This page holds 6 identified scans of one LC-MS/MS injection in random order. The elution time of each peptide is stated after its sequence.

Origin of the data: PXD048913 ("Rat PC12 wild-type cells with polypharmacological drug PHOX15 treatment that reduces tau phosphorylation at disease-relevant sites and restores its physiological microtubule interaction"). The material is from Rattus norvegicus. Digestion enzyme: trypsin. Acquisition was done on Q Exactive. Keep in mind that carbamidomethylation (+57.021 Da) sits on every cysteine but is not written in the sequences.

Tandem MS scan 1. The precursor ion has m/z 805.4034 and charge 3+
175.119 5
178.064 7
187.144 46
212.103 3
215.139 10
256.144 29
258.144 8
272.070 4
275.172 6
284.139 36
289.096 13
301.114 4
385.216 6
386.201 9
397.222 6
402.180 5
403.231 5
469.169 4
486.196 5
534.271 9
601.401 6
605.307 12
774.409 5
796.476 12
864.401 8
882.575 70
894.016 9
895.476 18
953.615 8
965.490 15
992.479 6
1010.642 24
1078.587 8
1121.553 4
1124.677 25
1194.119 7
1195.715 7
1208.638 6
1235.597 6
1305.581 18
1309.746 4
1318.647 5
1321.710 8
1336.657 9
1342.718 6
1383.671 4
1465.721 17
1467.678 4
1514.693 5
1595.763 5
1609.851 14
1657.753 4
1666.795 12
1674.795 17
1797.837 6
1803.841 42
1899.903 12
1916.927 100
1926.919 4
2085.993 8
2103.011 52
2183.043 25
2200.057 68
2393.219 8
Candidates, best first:
- TIPWLENRVPENTMQAMQQK - high, 99%
What each peak is:
175.119 5 ?
178.064 7 ?
187.144 46 a2
212.103 3 ?
215.139 10 b2
256.144 29 internal PW-CO
258.144 8 y2-NH3
272.070 4 ?
275.172 6 y2
284.139 36 internal PW
289.096 13 ?
301.114 4 ?
385.216 6 y3-H2O
386.201 9 y3-NH3
397.222 6 internal IPW
402.180 5 ?
403.231 5 y3
469.169 4 ?
486.196 5 ?
534.271 9 y4
601.401 6 ?
605.307 12 y5
774.409 5 ?
796.476 12 ?
864.401 8 y7
882.575 70 ?
894.016 9 ?
895.476 18 ?
953.615 8 ?
965.490 15 ?
992.479 6 ?
1010.642 24 ?
1078.587 8 ?
1121.553 4 ?
1124.677 25 ?
1194.119 7 ?
1195.715 7 ?
1208.638 6 ?
1235.597 6 ?
1305.581 18 y11
1309.746 4 ?
1318.647 5 ?
1321.710 8 ?
1336.657 9 ?
1342.718 6 ?
1383.671 4 ?
1465.721 17 ?
1467.678 4 ?
1514.693 5 ?
1595.763 5 ?
1609.851 14 ?
1657.753 4 y14-NH3
1666.795 12 ?
1674.795 17 y14
1797.837 6 ?
1803.841 42 y15
1899.903 12 y16-NH3
1916.927 100 y16
1926.919 4 ?
2085.993 8 y17-NH3
2103.011 52 y17
2183.043 25 y18-NH3
2200.057 68 y18
2393.219 8 ?
Probable co-eluting peptide: GNENANGAPAITLLVR/2 at m/z 805.44, with y1 175.119, b3 301.114, b5 486.196, y5 601.401, y8 882.575, y9 953.615, y11 1124.677, y12 1195.715
RT (min): 101.2

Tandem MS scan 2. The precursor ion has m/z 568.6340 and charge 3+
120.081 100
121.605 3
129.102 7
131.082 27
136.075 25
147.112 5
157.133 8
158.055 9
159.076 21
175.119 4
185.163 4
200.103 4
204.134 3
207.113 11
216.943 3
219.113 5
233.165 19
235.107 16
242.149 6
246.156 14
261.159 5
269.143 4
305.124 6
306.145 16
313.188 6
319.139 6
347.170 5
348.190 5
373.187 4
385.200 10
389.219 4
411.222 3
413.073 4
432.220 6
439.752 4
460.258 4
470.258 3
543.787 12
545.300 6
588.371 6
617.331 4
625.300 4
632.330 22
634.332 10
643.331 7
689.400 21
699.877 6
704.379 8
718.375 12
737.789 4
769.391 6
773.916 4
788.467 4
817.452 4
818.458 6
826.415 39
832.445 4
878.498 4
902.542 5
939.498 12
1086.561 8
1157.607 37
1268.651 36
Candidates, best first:
- SAFLQAFLGHSLGEAR - high, 99%
What each peak is:
120.081 100 imm F
121.605 3 ?
129.102 7 ?
131.082 27 a2
136.075 25 ?
147.112 5 ?
157.133 8 ?
158.055 9 ?
159.076 21 b2
175.119 4 y1
185.163 4 ?
200.103 4 internal QA
204.134 3 ?
207.113 11 ?
216.943 3 ?
219.113 5 internal AF
233.165 19 internal FL-CO
235.107 16 ?
242.149 6 internal LQ
246.156 14 y2
261.159 5 internal FL
269.143 4 ?
305.124 6 ?
306.145 16 b3
313.188 6 internal LQA
319.139 6 ?
347.170 5 internal QAF
348.190 5 ?
373.187 4 ?
385.200 10 y7^2
389.219 4 internal FLQ
411.222 3 ?
413.073 4 ?
432.220 6 y4
439.752 4 ?
460.258 4 internal AFLQ
470.258 3 y9^2
543.787 12 y10^2
545.300 6 y5
588.371 6 ?
617.331 4 ?
625.300 4 ?
632.330 22 y6
634.332 10 y12-H2O^2
643.331 7 y12^2
689.400 21 ?
699.877 6 y13^2
704.379 8 ?
718.375 12 ?
737.789 4 ?
769.391 6 y7
773.916 4 ?
788.467 4 ?
817.452 4 ?
818.458 6 ?
826.415 39 y8
832.445 4 ?
878.498 4 ?
902.542 5 ?
939.498 12 y9
1086.561 8 y10
1157.607 37 y11
1268.651 36 y12-NH3
RT (min): 109.8

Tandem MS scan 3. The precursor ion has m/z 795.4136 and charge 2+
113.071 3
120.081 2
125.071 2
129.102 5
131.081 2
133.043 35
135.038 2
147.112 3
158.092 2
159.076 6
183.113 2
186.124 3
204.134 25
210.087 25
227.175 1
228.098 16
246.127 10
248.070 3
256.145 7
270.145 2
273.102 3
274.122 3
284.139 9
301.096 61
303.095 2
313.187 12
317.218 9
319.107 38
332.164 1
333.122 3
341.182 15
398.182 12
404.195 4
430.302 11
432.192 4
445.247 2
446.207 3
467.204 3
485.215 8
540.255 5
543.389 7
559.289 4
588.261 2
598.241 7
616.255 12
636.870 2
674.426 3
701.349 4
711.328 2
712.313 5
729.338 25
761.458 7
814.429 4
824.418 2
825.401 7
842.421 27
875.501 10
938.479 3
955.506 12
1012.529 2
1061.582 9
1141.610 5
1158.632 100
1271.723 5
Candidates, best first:
- ASCLPWNSMILIGK - high, 99%
What each peak is:
113.071 3 ?
120.081 2 ?
125.071 2 ?
129.102 5 y1-H2O
131.081 2 a2
133.043 35 imm C(cam)
135.038 2 ?
147.112 3 y1
158.092 2 ?
159.076 6 b2
183.113 2 ?
186.124 3 y2-H2O
204.134 25 y2
210.087 25 ?
227.175 1 internal IL
228.098 16 ?
246.127 10 internal CL-CO
248.070 3 internal SC
256.145 7 internal PW-CO
270.145 2 ?
273.102 3 ?
274.122 3 internal CL
284.139 9 internal PW
301.096 61 b3-H2O
303.095 2 ?
313.187 12 ?
317.218 9 y3
319.107 38 b3
332.164 1 internal SMI
333.122 3 internal NSM
341.182 15 ?
398.182 12 internal PWN
404.195 4 a4
430.302 11 y4
432.192 4 b4
445.247 2 internal SMIL
446.207 3 internal NSMI
467.204 3 ?
485.215 8 internal PWNS
540.255 5 ?
543.389 7 y5
559.289 4 ?
588.261 2 ?
598.241 7 ?
616.255 12 internal PWNSM
636.870 2 ?
674.426 3 y6
701.349 4 ?
711.328 2 ?
712.313 5 ?
729.338 25 internal PWNSMI
761.458 7 y7
814.429 4 ?
824.418 2 ?
825.401 7 ?
842.421 27 ?
875.501 10 y8
938.479 3 ?
955.506 12 ?
1012.529 2 ?
1061.582 9 y9
1141.610 5 y10-NH3
1158.632 100 y10
1271.723 5 y11
RT (min): 118.2

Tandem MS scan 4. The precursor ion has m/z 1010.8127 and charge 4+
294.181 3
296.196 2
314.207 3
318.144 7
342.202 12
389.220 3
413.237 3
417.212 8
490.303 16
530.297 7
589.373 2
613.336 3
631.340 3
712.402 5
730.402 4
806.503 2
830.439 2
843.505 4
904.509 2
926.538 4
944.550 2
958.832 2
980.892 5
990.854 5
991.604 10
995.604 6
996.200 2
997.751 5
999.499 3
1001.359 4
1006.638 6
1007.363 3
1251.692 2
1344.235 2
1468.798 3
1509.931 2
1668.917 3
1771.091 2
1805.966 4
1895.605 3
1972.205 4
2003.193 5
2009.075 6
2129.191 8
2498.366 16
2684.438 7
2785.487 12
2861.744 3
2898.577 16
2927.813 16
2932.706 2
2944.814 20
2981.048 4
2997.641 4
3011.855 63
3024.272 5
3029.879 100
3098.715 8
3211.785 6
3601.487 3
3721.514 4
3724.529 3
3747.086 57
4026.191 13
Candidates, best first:
- IEVAPGYVITVLTWPGTNPLLHSILLNSHTDVVPVFK - high, 99%
What each peak is:
294.181 3 y2
296.196 2 internal VVP
314.207 3 a3
318.144 7 internal PGY
342.202 12 b3
389.220 3 ?
413.237 3 b4
417.212 8 internal PGYV
490.303 16 y4
530.297 7 internal PGYVI
589.373 2 y5
613.336 3 ?
631.340 3 internal PGYVIT
712.402 5 ?
730.402 4 ?
806.503 2 ?
830.439 2 ?
843.505 4 ?
904.509 2 y8
926.538 4 ?
944.550 2 ?
958.832 2 ?
980.892 5 ?
990.854 5 ?
991.604 10 ?
995.604 6 ?
996.200 2 ?
997.751 5 ?
999.499 3 ?
1001.359 4 ?
1006.638 6 ?
1007.363 3 ?
1251.692 2 ?
1344.235 2 ?
1468.798 3 y13
1509.931 2 ?
1668.917 3 y15
1771.091 2 ?
1805.966 4 y16
1895.605 3 ?
1972.205 4 ?
2003.193 5 ?
2009.075 6 b19
2129.191 8 y19
2498.366 16 y23
2684.438 7 y24
2785.487 12 y25
2861.744 3 ?
2898.577 16 y26
2927.813 16 ?
2932.706 2 ?
2944.814 20 ?
2981.048 4 ?
2997.641 4 y27
3011.855 63 ?
3024.272 5 ?
3029.879 100 ?
3098.715 8 y28
3211.785 6 y29
3601.487 3 ?
3721.514 4 ?
3724.529 3 ?
3747.086 57 b35
4026.191 13 ?
RT (min): 140.4

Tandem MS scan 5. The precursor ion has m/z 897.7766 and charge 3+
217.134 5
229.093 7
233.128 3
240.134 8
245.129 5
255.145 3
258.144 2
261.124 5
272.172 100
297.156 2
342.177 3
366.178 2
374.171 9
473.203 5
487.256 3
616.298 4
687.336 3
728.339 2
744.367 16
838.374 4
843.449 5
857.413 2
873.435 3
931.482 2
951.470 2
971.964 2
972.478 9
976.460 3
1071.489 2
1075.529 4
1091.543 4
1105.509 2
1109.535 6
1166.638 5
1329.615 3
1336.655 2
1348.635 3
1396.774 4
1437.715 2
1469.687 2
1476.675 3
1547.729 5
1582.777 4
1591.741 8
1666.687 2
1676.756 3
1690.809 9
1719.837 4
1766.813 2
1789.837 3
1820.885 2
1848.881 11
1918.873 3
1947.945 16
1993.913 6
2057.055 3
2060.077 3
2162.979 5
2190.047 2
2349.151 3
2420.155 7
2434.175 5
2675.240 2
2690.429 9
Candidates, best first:
- KEPFELEAFYTNLHEVPYPDPR - high, 99%
What each peak is:
217.134 5 internal PF-CO
229.093 7 ?
233.128 3 internal PY-CO
240.134 8 b2-H2O
245.129 5 internal PF
255.145 3 y2-NH3
258.144 2 b2
261.124 5 internal PY
272.172 100 y2
297.156 2 ?
342.177 3 ?
366.178 2 internal HEV
374.171 9 internal EPF
473.203 5 internal PYPD
487.256 3 internal PFEL
616.298 4 internal PFELE
687.336 3 internal PFELEA
728.339 2 ?
744.367 16 y6
838.374 4 ?
843.449 5 ?
857.413 2 ?
873.435 3 b7
931.482 2 ?
951.470 2 ?
971.964 2 ?
972.478 9 y8
976.460 3 ?
1071.489 2 ?
1075.529 4 ?
1091.543 4 b9
1105.509 2 ?
1109.535 6 y9
1166.638 5 ?
1329.615 3 ?
1336.655 2 y11
1348.635 3 ?
1396.774 4 ?
1437.715 2 y12
1469.687 2 b12
1476.675 3 ?
1547.729 5 ?
1582.777 4 b13
1591.741 8 ?
1666.687 2 ?
1676.756 3 ?
1690.809 9 ?
1719.837 4 b14
1766.813 2 ?
1789.837 3 ?
1820.885 2 a15
1848.881 11 b15
1918.873 3 ?
1947.945 16 b16
1993.913 6 ?
2057.055 3 ?
2060.077 3 ?
2162.979 5 ?
2190.047 2 y18
2349.151 3 ?
2420.155 7 b20
2434.175 5 y20
2675.240 2 ?
2690.429 9 ?
RT (min): 109.6

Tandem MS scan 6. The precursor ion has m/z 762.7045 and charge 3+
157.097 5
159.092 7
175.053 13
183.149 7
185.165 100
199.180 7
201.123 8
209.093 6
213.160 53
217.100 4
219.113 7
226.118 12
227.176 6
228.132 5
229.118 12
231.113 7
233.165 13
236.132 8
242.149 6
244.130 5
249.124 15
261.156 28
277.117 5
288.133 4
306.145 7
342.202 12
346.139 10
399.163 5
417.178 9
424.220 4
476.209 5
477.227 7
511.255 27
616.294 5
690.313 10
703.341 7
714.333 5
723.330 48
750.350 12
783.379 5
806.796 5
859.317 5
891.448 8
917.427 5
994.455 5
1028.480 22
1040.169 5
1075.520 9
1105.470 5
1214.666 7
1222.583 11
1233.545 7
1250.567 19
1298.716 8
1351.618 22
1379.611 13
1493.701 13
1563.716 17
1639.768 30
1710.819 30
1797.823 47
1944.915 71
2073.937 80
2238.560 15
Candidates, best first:
- LVEFSAFLEQQRDPDSYNK - high, 99%
What each peak is:
157.097 5 ?
159.092 7 ?
175.053 13 ?
183.149 7 ?
185.165 100 a2
199.180 7 ?
201.123 8 internal VE-CO
209.093 6 ?
213.160 53 b2
217.100 4 ?
219.113 7 internal AF
226.118 12 ?
227.176 6 ?
228.132 5 ?
229.118 12 internal VE
231.113 7 ?
233.165 13 ?
236.132 8 ?
242.149 6 ?
244.130 5 y2-NH3
249.124 15 internal EF-CO
261.156 28 y2
277.117 5 internal EF
288.133 4 internal FSA-H2O
306.145 7 internal FSA
342.202 12 b3
346.139 10 ?
399.163 5 ?
417.178 9 ?
424.220 4 y3
476.209 5 ?
477.227 7 ?
511.255 27 y4
616.294 5 ?
690.313 10 y11^2
703.341 7 ?
714.333 5 ?
723.330 48 y6
750.350 12 ?
783.379 5 ?
806.796 5 ?
859.317 5 ?
891.448 8 ?
917.427 5 ?
994.455 5 y8
1028.480 22 y17-H2O^2
1040.169 5 ?
1075.520 9 ?
1105.470 5 y9-NH3
1214.666 7 ?
1222.583 11 ?
1233.545 7 y10-NH3
1250.567 19 y10
1298.716 8 ?
1351.618 22 ?
1379.611 13 y11
1493.701 13 ?
1563.716 17 ?
1639.768 30 y13
1710.819 30 y14
1797.823 47 y15
1944.915 71 y16
2073.937 80 y17
2238.560 15 ?
RT (min): 103.6